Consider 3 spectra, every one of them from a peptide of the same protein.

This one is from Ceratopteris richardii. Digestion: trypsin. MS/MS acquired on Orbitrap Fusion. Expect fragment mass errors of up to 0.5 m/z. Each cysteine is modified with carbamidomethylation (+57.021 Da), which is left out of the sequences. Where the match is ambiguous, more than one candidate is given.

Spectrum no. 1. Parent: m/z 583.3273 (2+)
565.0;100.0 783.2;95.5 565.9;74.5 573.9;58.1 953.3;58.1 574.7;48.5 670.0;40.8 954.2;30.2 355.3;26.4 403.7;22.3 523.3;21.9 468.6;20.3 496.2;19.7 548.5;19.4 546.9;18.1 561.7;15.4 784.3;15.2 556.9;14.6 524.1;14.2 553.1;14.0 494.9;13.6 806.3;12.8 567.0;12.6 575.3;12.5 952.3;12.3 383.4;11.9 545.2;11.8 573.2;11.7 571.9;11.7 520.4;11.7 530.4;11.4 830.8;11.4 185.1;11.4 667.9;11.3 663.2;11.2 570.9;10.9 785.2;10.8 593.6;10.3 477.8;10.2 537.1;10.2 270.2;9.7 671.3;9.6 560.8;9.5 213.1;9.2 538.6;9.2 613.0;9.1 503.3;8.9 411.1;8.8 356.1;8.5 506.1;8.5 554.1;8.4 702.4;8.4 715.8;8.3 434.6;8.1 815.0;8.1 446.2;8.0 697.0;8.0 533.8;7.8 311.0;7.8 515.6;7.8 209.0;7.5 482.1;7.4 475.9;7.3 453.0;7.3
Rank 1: VLGILGMMGFK (0.99)
Peak labels:
565.0;100.0 [?] 783.2;95.5 [y_7] 565.9;74.5 [?] 573.9;58.1 [precursor-H2O(2+)] 953.3;58.1 [y_9] 574.7;48.5 [?] 670.0;40.8 [y_6] 954.2;30.2 [y_9 13C] 355.3;26.4 [?] 403.7;22.3 [?] 523.3;21.9 [?] 468.6;20.3 [?] 496.2;19.7 [b_5] 548.5;19.4 [?] 546.9;18.1 [?] 561.7;15.4 [?] 784.3;15.2 [y_7 13C] 556.9;14.6 [?] 524.1;14.2 [?] 553.1;14.0 [b_6] 494.9;13.6 [?] 806.3;12.8 [?] 567.0;12.6 [?] 575.3;12.5 [?] 952.3;12.3 [?] 383.4;11.9 [?] 545.2;11.8 [?] 573.2;11.7 [?] 571.9;11.7 [?] 520.4;11.7 [?] 530.4;11.4 [?] 830.8;11.4 [?] 185.1;11.4 [?] 667.9;11.3 [?] 663.2;11.2 [?] 570.9;10.9 [?] 785.2;10.8 [?] 593.6;10.3 [?] 477.8;10.2 [?] 537.1;10.2 [?] 270.2;9.7 [?] 671.3;9.6 [?] 560.8;9.5 [?] 213.1;9.2 [b_2] 538.6;9.2 [?] 613.0;9.1 [y_5] 503.3;8.9 [?] 411.1;8.8 [?] 356.1;8.5 [?] 506.1;8.5 [?] 554.1;8.4 [?] 702.4;8.4 [?] 715.8;8.3 [?] 434.6;8.1 [?] 815.0;8.1 [?] 446.2;8.0 [?] 697.0;8.0 [?] 533.8;7.8 [y_10(2+)] 311.0;7.8 [?] 515.6;7.8 [?] 209.0;7.5 [?] 482.1;7.4 [y_4] 475.9;7.3 [?] 453.0;7.3 [?]

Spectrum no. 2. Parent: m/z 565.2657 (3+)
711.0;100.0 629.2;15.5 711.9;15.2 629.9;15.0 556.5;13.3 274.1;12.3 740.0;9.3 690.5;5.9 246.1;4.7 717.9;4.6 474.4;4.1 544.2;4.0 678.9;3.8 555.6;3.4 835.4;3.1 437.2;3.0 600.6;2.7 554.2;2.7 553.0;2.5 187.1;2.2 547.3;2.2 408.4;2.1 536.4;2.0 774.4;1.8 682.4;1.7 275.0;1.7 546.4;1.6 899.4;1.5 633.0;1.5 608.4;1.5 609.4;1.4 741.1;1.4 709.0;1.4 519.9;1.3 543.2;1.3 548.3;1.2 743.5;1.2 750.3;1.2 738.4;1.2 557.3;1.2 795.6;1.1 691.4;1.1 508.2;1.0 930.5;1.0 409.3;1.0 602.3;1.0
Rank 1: SWYGGM[Oxidation]M[Oxidation]VAAPNIHK (0.99)
Peak labels:
711.0;100.0 [y_13(2+)] 629.2;15.5 [y_12(2+)] 711.9;15.2 [?] 629.9;15.0 [?] 556.5;13.3 [?] 274.1;12.3 [b_2] 740.0;9.3 [?] 690.5;5.9 [?] 246.1;4.7 [a_2] 717.9;4.6 [?] 474.4;4.1 [y_13(3+)] 544.2;4.0 [?] 678.9;3.8 [?] 555.6;3.4 [?] 835.4;3.1 [?] 437.2;3.0 [b_3] 600.6;2.7 [?] 554.2;2.7 [?] 553.0;2.5 [?] 187.1;2.2 [?] 547.3;2.2 [?] 408.4;2.1 [?] 536.4;2.0 [?] 774.4;1.8 [?] 682.4;1.7 [?] 275.0;1.7 [?] 546.4;1.6 [?] 899.4;1.5 [?] 633.0;1.5 [?] 608.4;1.5 [?] 609.4;1.4 [?] 741.1;1.4 [?] 709.0;1.4 [?] 519.9;1.3 [?] 543.2;1.3 [?] 548.3;1.2 [?] 743.5;1.2 [?] 750.3;1.2 [?] 738.4;1.2 [?] 557.3;1.2 [?] 795.6;1.1 [?] 691.4;1.1 [?] 508.2;1.0 [?] 930.5;1.0 [?] 409.3;1.0 [?] 602.3;1.0 [?]

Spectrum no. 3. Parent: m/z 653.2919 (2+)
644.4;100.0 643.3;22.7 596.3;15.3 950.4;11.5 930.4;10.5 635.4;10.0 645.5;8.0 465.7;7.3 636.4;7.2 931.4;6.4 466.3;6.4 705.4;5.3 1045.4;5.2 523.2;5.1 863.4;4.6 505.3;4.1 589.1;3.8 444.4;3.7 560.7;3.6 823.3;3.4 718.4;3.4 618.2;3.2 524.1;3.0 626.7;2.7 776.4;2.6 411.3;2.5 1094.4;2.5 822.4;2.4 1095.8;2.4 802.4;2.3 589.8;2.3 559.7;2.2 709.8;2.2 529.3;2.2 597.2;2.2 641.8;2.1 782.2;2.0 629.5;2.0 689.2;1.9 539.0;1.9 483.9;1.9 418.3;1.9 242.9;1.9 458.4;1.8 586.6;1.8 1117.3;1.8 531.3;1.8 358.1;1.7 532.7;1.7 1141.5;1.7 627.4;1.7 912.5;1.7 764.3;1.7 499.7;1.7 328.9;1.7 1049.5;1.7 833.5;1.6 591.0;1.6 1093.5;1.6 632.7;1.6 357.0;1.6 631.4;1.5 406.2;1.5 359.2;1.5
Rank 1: EMDPDGHIYTK (0.99)
Peak labels:
644.4;100.0 [precursor-H2O(2+)] 643.3;22.7 [y_5-H2O] 596.3;15.3 [?] 950.4;11.5 [?] 930.4;10.5 [y_8] 635.4;10.0 [?] 645.5;8.0 [?] 465.7;7.3 [y_8(2+)] 636.4;7.2 [?] 931.4;6.4 [y_8 13C] 466.3;6.4 [?] 705.4;5.3 [?] 1045.4;5.2 [y_9] 523.2;5.1 [y_9(2+)] 863.4;4.6 [?] 505.3;4.1 [?] 589.1;3.8 [?] 444.4;3.7 [?] 560.7;3.6 [?] 823.3;3.4 [?] 718.4;3.4 [y_6] 618.2;3.2 [?] 524.1;3.0 [?] 626.7;2.7 [?] 776.4;2.6 [?] 411.3;2.5 [?] 1094.4;2.5 [?] 822.4;2.4 [?] 1095.8;2.4 [?] 802.4;2.3 [?] 589.8;2.3 [?] 559.7;2.2 [?] 709.8;2.2 [?] 529.3;2.2 [?] 597.2;2.2 [?] 641.8;2.1 [?] 782.2;2.0 [b_7] 629.5;2.0 [?] 689.2;1.9 [?] 539.0;1.9 [?] 483.9;1.9 [?] 418.3;1.9 [?] 242.9;1.9 [?] 458.4;1.8 [?] 586.6;1.8 [?] 1117.3;1.8 [?] 531.3;1.8 [?] 358.1;1.7 [?] 532.7;1.7 [?] 1141.5;1.7 [?] 627.4;1.7 [?] 912.5;1.7 [?] 764.3;1.7 [?] 499.7;1.7 [?] 328.9;1.7 [?] 1049.5;1.7 [?] 833.5;1.6 [?] 591.0;1.6 [?] 1093.5;1.6 [?] 632.7;1.6 [?] 357.0;1.6 [?] 631.4;1.5 [?] 406.2;1.5 [?] 359.2;1.5 [?]

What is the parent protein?
Heterokaryon incompatibility domain-containing protein (KP509_17G057800, A0A8T2SX82).

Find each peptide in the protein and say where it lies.
EMDPDGHIYTK (71-81), VLGILGMMGFK (319-329), SWYGGMMVAAPNIHK (477-491).

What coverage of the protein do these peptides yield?
37/594 residues (6%).